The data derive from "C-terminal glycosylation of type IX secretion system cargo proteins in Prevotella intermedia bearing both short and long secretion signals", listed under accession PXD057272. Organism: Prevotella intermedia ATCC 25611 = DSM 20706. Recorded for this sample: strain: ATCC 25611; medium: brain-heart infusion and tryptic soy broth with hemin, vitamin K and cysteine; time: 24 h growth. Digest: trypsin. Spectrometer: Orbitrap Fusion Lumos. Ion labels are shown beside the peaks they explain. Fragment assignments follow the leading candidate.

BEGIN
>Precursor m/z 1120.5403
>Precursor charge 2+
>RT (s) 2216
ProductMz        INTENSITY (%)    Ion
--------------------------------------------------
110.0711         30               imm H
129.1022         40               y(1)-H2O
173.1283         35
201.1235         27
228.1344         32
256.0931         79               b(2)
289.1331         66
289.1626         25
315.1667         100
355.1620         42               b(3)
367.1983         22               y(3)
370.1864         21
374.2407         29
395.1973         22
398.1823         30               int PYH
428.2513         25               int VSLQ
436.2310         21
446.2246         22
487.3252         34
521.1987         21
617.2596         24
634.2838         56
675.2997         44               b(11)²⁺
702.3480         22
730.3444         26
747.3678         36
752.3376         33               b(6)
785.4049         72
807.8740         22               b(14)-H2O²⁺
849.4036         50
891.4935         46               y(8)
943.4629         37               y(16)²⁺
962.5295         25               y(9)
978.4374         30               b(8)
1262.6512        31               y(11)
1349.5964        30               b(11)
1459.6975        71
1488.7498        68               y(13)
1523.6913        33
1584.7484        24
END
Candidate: (+26.02)-DNVPYHPEHYAPVSLQGYK, very low